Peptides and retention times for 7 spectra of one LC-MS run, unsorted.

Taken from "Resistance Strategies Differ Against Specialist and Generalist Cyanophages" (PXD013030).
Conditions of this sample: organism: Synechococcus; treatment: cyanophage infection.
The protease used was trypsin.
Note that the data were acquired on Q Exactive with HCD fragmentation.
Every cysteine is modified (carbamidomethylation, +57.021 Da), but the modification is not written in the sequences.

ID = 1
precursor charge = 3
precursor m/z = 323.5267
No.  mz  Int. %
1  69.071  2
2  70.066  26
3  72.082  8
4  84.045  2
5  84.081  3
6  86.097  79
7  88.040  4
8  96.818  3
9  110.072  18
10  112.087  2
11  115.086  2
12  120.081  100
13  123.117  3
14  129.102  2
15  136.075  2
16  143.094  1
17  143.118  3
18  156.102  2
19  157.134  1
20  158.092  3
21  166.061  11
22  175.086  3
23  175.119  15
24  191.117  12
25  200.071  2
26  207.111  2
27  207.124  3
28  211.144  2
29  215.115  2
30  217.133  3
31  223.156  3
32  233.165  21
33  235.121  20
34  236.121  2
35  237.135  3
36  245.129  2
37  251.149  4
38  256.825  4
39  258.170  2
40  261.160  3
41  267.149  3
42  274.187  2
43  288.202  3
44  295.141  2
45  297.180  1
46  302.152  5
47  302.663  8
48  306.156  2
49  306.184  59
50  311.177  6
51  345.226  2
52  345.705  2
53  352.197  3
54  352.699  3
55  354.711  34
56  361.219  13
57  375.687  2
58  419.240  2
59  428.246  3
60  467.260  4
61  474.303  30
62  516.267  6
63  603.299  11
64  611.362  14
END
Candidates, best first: {"LFPHLSVR": "99%"}
Peak annotations: 120.081 [imm F] | 86.097 [imm L/I] | 306.184 [y5^2+] | 354.711 [y6^2+] | 474.303 [y4] | 70.066 [imm P] | 233.165 [a2] | 235.121 [PH internal] | 110.072 [imm H] | 175.119 [y1] | 611.362 [y5] | 361.219 [y3] | 72.082 [imm V] | 251.149 [HL internal] | 428.246 [y7^2+] | 223.156 [HL-CO internal] | 207.124 [PH-CO internal] | 217.133 [FP-CO internal] | 158.092 [y1-NH3] | 261.160 [b2] | 345.705 [y6-H2O^2+] | 419.240 [y7-H2O^2+] | 274.187 [y2] | 245.129 [FP internal] | 112.087 [imm R-NH3] | 297.180 [y5-H2O^2+]
Elution time: 111.3 minutes

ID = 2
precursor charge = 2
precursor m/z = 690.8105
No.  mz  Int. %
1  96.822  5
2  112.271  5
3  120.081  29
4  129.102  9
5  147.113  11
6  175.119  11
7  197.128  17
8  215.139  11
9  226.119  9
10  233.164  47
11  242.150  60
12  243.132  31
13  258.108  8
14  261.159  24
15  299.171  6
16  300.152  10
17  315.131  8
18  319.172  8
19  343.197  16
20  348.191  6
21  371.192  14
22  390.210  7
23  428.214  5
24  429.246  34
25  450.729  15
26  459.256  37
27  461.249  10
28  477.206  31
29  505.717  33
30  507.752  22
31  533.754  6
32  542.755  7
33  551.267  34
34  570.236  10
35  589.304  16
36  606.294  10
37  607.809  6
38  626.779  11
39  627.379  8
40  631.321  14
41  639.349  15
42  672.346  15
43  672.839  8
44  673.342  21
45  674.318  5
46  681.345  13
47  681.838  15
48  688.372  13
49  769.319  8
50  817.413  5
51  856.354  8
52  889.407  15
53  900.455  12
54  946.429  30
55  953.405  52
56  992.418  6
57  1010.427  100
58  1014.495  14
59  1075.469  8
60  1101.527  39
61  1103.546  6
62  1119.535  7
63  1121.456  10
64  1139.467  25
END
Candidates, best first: {"GALEGPSM(diox)M(ox)PGGTK": "90%"}
Peak annotations: 1010.427 [y10] | 242.150 [b3] | 953.405 [y9] | 459.256 [y5] | 505.717 [y10^2+] | 477.206 [y9^2+] | 946.429 [y10-CH4SO] | 1139.467 [y11] | 343.197 [a4] | 889.407 [y9-CH4SO] | 371.192 [b4] | 147.113 [y1] | 626.779 [y12^2+] | 570.236 [y11^2+] | 606.294 [y6] | 1121.456 [y11-H2O] | 129.102 [y1-H2O] | 769.319 [y7] | 856.354 [y8] | 1075.469 [y11-CH4SO] | 992.418 [y10-H2O] | 428.214 [b5]
Elution time: 59.4 minutes

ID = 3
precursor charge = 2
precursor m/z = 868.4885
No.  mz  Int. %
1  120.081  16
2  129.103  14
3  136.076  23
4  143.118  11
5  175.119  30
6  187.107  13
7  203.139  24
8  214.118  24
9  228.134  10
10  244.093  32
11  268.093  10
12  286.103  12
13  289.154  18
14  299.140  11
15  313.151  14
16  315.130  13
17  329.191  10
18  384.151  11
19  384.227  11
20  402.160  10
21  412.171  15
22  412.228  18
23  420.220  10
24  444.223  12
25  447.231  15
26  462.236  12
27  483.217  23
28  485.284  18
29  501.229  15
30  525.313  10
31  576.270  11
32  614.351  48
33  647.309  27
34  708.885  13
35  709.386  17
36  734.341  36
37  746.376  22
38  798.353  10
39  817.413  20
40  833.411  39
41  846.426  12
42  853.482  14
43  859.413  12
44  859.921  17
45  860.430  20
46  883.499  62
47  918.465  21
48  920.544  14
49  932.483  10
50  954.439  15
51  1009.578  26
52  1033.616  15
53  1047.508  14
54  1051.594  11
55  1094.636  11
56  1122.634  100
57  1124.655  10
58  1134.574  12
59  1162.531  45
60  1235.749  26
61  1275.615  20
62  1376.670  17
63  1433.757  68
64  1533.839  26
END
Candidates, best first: {"DGAASVLIRPAAPGTGVIA": "99%"}
Peak annotations: 1122.634 [b12] | 883.499 [b9] | 614.351 [y7] | 244.093 [b3] | 1009.578 [y11] | 1235.749 [y13] | 1533.839 [b17] | 203.139 [y2] | 483.217 [b6-H2O] | 709.386 [b8-H2O] | 501.229 [b6] | 853.482 [y10] | 313.151 [PGTG internal] | 708.885 [b16-H2O^2+] | 315.130 [b4] | 1094.636 [a12] | 384.151 [b5-H2O] | 1051.594 [b11] | 402.160 [b5]
Elution time: 154.6 minutes

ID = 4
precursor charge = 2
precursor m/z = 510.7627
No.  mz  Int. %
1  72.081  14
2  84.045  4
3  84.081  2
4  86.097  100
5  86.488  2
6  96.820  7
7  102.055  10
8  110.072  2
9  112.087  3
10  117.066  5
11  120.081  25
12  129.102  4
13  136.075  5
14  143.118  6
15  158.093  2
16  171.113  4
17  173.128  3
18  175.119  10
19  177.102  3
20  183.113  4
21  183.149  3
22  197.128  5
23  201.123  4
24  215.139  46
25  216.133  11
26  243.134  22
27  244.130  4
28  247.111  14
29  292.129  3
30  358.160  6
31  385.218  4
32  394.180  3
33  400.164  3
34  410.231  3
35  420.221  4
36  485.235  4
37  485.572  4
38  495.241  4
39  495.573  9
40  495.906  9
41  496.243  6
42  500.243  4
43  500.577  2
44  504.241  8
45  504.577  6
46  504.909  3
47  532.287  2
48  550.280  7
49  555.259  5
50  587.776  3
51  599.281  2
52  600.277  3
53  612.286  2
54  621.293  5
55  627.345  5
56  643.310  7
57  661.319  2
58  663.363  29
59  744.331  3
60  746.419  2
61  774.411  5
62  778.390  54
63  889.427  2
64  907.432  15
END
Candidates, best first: {"LEDIRFPM": "99%"}
Peak annotations: 86.097 [imm L/I] | 778.390 [y6] | 215.139 [a2] | 663.363 [y5] | 120.081 [imm F] | 243.134 [b2] | 907.432 [y7] | 247.111 [y2] | 102.055 [imm E] | 550.280 [y4] | 358.160 [b3] | 774.411 [b6] | 627.345 [b5] | 84.045 [imm E-H2O] | 385.218 [DIR internal] | 394.180 [y3] | 112.087 [imm R-NH3] | 889.427 [y7-H2O] | 532.287 [DIRF internal] | 746.419 [a6]
Elution time: 157.4 minutes

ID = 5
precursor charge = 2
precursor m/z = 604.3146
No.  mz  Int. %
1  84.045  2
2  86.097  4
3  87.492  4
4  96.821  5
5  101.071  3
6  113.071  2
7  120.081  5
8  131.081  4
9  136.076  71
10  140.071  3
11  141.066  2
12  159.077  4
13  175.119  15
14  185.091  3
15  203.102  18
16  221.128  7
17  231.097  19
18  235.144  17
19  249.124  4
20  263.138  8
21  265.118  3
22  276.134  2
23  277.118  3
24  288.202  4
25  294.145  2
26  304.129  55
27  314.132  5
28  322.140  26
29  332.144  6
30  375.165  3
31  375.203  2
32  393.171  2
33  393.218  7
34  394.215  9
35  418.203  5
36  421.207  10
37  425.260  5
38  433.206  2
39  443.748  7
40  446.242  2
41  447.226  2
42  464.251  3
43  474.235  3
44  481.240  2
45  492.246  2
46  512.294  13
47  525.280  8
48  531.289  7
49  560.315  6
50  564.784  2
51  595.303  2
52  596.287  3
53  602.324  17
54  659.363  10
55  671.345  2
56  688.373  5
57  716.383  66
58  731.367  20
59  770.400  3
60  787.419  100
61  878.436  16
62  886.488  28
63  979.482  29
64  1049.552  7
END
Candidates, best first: {"GTYVAGFSHLR": "99%"}
Peak annotations: 787.419 [y7] | 136.076 [imm Y] | 716.383 [y6] | 304.129 [b3-H2O] | 886.488 [y8] | 322.140 [b3] | 235.144 [YV-CO internal] | 175.119 [y1] | 512.294 [y4] | 421.207 [b4] | 659.363 [y5] | 394.215 [y7^2+] | 525.280 [y9^2+] | 263.138 [YV internal] | 1049.552 [y9] | 443.748 [y8^2+] | 120.081 [imm F] | 425.260 [y3] | 288.202 [y2] | 159.077 [b2] | 86.097 [imm L/I] | 131.081 [a2] | 474.235 [b5-H2O] | 265.118 [TY internal] | 464.251 [a5] | 770.400 [y7-NH3] | 276.134 [AGF internal] | 375.203 [VAGF internal] | 492.246 [b5] | 294.145 [a3] | 141.066 [b2-H2O] | 595.303 [parent-H2O^2+]
Elution time: 100.3 minutes

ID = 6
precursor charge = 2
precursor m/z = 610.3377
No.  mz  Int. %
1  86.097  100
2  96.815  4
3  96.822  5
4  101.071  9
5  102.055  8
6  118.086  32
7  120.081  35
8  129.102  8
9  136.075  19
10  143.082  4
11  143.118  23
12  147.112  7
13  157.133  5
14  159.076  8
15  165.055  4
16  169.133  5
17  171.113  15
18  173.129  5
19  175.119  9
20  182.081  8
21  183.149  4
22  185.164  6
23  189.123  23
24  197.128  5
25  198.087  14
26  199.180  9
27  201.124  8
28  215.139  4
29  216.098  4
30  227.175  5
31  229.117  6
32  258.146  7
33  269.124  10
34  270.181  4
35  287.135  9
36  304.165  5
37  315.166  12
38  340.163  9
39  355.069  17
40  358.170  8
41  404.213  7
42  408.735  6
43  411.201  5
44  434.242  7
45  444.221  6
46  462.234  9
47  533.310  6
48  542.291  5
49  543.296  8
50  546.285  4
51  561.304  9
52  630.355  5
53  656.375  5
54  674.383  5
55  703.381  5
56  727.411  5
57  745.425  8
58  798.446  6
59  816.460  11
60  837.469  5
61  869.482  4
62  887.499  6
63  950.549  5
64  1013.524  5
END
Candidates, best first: {"SGLGFVLAAAGSAV": "99%"}
Peak annotations: 86.097 [imm L/I] | 120.081 [imm F] | 118.086 [y1] | 189.123 [y2] | 171.113 [y2-H2O] | 198.087 [AGS-H2O internal] | 315.166 [b4] | 816.460 [b9] | 287.135 [AAGS internal] | 462.234 [b5] | 561.304 [b6] | 159.076 [SA internal] | 745.425 [b8] | 543.296 [b6-H2O] | 258.146 [b3] | 404.213 [y5] | 434.242 [a5] | 533.310 [a6] | 444.221 [b5-H2O] | 887.499 [b10] | 798.446 [b9-H2O] | 674.383 [b7] | 656.375 [b7-H2O] | 727.411 [b8-H2O] | 1013.524 [b12-H2O] | 304.165 [GFV internal] | 869.482 [b10-H2O] | 143.082 [AA internal] | 216.098 [AGS internal] | 546.285 [y7]
Elution time: 218.8 minutes

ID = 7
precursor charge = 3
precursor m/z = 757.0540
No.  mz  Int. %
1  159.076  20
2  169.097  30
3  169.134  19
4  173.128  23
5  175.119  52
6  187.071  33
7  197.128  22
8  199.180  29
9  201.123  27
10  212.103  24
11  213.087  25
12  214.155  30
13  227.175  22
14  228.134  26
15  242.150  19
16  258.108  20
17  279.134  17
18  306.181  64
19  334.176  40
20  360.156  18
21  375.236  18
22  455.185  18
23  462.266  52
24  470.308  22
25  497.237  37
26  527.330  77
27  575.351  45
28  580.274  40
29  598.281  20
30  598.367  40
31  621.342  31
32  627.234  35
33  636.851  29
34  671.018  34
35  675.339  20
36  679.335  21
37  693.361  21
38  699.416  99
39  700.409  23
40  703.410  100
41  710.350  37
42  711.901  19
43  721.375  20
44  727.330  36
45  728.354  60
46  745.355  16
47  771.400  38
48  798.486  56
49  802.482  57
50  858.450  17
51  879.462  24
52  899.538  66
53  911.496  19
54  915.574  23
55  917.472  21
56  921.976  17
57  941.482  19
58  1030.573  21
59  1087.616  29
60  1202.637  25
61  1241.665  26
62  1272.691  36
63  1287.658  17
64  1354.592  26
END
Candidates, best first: {"PAPDFSLPNQDGDLVQLSSLR": "99%"}
Peak annotations: 703.410 [y6] | 728.354 [b7] | 802.482 [y7] | 175.119 [y1] | 462.266 [y4] | 575.351 [y5] | 771.400 [y14^2+] | 710.350 [b7-H2O] | 627.234 [PNQDGD internal] | 169.097 [b2] | 1087.616 [y10] | 1354.592 [b13] | 1202.637 [y11] | 375.236 [y3] | 360.156 [PDF internal] | 455.185 [PNQD internal]
Elution time: 200.0 minutes